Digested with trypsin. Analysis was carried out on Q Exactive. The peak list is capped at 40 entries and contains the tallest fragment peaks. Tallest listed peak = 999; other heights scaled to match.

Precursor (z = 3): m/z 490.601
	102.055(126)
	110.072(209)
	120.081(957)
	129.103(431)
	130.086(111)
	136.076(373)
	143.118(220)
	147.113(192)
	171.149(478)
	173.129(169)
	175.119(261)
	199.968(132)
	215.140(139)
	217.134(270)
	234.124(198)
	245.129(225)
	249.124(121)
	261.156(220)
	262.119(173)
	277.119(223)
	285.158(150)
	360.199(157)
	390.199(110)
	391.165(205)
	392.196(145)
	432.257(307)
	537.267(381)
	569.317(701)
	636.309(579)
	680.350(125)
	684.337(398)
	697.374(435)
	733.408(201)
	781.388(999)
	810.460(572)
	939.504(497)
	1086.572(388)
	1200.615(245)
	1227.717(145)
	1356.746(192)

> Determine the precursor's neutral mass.
In daltons, 1468.781, from (m/z − 1.00728) × 3.

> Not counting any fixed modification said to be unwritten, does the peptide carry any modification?
No, none to report.

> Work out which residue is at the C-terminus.
It is arginine (R).

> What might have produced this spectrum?
VGINFELQHSLGR, 0.99

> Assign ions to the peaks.
175.12	y1
432.26	y4
569.32	y5
697.37	y6
810.46	y7
939.50	y8
1086.57	y9
1200.62	y10
680.35	y6-NH3
129.10	a2
234.12	internal-NF-CO
249.12	internal-FE-CO
262.12	internal-NF
277.12	internal-FE
285.16	internal-GIN
391.17	internal-NFE
102.06	imm E
110.07	imm H
120.08	imm F
Likely co-fragmented peptide: VVPFFENK, charge 2, m/z 490.27; its peaks: y1 147.11, y2 261.16, y3 390.20, y4 537.27, y5 684.34, y6 781.39